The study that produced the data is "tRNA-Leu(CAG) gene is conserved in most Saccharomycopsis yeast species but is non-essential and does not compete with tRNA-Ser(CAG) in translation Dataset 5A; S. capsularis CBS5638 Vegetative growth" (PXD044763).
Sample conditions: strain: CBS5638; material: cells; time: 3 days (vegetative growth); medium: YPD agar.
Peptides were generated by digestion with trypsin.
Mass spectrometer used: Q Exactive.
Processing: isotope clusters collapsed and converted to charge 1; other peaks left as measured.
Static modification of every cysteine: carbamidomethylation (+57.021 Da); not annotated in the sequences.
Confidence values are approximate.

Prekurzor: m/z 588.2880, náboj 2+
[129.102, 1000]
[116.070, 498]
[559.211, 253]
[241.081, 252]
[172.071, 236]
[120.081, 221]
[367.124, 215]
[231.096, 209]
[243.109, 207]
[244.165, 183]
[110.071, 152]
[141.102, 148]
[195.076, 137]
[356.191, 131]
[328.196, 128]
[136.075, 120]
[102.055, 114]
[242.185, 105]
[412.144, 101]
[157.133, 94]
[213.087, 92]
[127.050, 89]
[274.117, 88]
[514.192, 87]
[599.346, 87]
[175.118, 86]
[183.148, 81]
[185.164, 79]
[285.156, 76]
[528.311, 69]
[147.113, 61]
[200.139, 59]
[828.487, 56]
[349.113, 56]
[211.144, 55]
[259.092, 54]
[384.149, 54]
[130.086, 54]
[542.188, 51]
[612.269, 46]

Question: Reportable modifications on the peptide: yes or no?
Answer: No modifications to list.

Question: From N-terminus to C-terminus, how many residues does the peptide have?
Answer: Residues: 11.

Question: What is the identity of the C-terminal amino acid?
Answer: Residue: proline (P).

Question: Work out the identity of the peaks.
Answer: 116.07 -> y(1) | 244.17 -> y(2) | 528.31 -> y(5) | 599.35 -> y(6) | 259.09 -> b(2) | 241.08 -> b(2)-H2O | 412.14 -> b(4)-H2O | 559.21 -> b(5)-H2O | 102.06 -> a(1) | 231.10 -> a(2) | 243.11 -> internal AGN | 285.16 -> internal GNI | 356.19 -> internal AGNI | 120.08 -> F immonium

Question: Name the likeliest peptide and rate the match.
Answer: EEGNFAGNIKP (prob. 99%)

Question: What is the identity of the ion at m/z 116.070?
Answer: Assignment for m/z 116.070: y(1), i.e. the last residue (P), charge 1+.

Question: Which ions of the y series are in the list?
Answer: y1, y2, y5 and y6.

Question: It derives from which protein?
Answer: Cytochrome c oxidase subunit (DASC09_055480, A0AAV5QTW9, Saccharomycopsis crataegensis), residues 68 to 78.

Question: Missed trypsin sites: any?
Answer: It has none.